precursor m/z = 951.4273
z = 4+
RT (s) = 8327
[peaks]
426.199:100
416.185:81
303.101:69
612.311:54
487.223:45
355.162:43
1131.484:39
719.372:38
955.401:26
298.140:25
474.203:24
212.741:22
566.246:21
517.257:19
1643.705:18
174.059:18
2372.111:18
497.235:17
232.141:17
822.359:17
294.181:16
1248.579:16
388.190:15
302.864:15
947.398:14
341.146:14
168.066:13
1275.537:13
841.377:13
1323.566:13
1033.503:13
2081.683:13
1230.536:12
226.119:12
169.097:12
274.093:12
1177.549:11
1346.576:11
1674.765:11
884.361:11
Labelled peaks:
  232.141 y2
  612.311 y6
  947.398 y9
  474.203 y9 2+
  1131.484 y11
  566.246 y11 2+
  1275.537 y13
  1346.576 y14
  1643.705 y17
  822.359 y17 2+
  174.059 b1
  303.101 b2
  416.185 b3
  487.223 b4
  841.377 b7
  1033.503 y11-H3PO4
  517.257 y11-H3PO4 2+
  388.190 a3
  169.097 int(AP)
  226.119 int(PQ)
  294.181 int(PPV)
  298.140 int(EAP)
  341.146 int(PGAD)
  355.162 int(PQE)
  426.199 int(APQE)
Candidate peptides:
- [Acetyl]-MEIAPQEAPPVPGADGDIEEAPAEAGSPSPAS[Phospho]PPADGR - 0.90
PTMs: acetylation on the N-terminus and phosphorylation on S32
Formula: C158H245N42O63PS
Precursor mass error: +2.2 ppm
Explained intensity: 75%
Backbone bonds with an ion: 12 of 37
Protein match: Protein phosphatase 1 regulatory subunit 37 (PPP1R37, O75864)
Order not fixed by the main ion series: P5-E7, A8-A21, P22-E24, G26-S27, P28-S29, P30-S32, P33-D36, G37-R38

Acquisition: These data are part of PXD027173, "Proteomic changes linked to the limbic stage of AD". In terms of species, the sample is from Homo sapiens. Experimental condition: material: brain tissue, entorhinal cortex; clinical group: Alzheimer's disease (Braak stage III-IV); extract: Fe(III)-IMAC phosphopeptide enrichment. Proteolytic enzyme: trypsin. The spectra come from Q Exactive HF, and fragmentation was by HCD.